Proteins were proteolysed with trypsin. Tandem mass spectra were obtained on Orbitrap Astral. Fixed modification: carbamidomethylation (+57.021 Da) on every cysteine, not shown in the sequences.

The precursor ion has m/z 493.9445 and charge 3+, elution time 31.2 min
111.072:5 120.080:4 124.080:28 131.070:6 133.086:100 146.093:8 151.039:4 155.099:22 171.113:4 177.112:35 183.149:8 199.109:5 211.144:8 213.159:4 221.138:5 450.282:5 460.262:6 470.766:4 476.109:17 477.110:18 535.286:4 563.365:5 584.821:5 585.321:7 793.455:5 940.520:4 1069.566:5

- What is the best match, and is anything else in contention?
  TPIVEFTELFKR - very high

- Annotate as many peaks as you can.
  460.26: y11(3+), 450.28: y3, 563.37: y4, 199.11: b2, 793.46: y6, 584.82: y9(2+), 1069.57: y8, 171.11: a2, 535.29: y8(2+), 120.08: immonium F, 940.52: y7, 470.77: y7(2+)